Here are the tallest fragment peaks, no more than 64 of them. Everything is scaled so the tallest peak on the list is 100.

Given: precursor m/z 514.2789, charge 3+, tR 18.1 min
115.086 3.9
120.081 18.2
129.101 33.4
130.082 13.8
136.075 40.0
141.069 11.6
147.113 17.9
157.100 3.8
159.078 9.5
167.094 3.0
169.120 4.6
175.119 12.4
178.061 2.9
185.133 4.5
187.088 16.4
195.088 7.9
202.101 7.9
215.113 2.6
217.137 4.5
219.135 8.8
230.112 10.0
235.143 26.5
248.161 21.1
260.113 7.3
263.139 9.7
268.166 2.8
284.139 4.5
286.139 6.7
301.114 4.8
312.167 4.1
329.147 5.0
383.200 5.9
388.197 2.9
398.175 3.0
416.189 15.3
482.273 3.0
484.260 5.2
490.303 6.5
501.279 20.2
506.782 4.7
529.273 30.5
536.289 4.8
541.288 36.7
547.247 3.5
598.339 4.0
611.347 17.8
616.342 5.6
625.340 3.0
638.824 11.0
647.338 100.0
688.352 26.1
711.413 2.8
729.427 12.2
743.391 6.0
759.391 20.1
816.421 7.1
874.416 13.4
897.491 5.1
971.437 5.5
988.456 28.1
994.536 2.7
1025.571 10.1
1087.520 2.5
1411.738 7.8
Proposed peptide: RDGSLPWIRPDTK
How sure: highly likely
Not ruled out: RDGSLPWLRPDTK [less likely]
The sequence fits with Ile and with Leu.
Calculated monoisotopic mass: 1539.8158 Da
Measured neutral mass: 1539.815 Da
Residues whose order the peaks leave open: R1-S4, P6-W7, R9-D11
What each peak is, taking the likeliest candidate: 129.101 (y1-H2O+), 147.113 (y1+), 248.161 (y2+), 388.197 (a4+), 398.175 (b4-H2O+), 416.189 (b4+), 482.273 (int IRPD), 501.279 (a5+), 506.782 (y8++), 529.273 (b5+), 616.342 (y5+), 638.824 (b11-NH3++), 647.338 (b11++), 711.413 (y6-H2O+), 729.427 (y6+), 897.491 (y7-H2O+)

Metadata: The sample was digested using trypsin.